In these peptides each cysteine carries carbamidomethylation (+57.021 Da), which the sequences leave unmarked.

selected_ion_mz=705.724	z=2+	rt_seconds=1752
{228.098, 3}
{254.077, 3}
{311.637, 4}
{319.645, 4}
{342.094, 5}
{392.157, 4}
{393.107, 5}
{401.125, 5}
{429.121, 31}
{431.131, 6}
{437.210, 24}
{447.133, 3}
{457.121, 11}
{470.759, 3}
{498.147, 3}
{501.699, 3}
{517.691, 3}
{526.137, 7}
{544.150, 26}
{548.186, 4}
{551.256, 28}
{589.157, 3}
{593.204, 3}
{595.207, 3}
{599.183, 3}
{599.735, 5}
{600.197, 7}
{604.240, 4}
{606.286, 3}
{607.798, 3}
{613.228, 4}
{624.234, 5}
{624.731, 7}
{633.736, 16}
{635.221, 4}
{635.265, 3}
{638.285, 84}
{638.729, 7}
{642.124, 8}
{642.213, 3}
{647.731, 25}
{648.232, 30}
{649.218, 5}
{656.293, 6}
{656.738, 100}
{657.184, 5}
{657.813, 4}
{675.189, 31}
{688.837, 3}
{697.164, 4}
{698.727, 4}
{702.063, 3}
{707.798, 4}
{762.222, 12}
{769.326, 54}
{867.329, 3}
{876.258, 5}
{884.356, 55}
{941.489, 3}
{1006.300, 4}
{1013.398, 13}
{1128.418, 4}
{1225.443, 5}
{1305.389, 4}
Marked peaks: 437.21 y3, 551.26 y4, 638.29 y5, 319.65 y5²⁺, 769.33 y6, 884.36 y7, 1013.40 y8, 1128.42 y9, 642.12 b5, 867.33 y7-NH3, 429.12 b4-H3PO4, 544.15 b5-H3PO4, 675.19 b6-H3PO4, 762.22 b7-H3PO4, 876.26 b8-H3PO4, 656.74 precursor-H3PO4²⁺
Possible peptides: {"DS[Phospho]DEDMSNFDR": 0.99}
PTMs: phosphorylation on S2; Chemical formula: C51H76N15O28PS; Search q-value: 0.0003; Peptide ends: one end was not made by the enzyme

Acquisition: The sample was prepared from Homo sapiens. The sample was digested using trypsin. Instrument used: autoflex.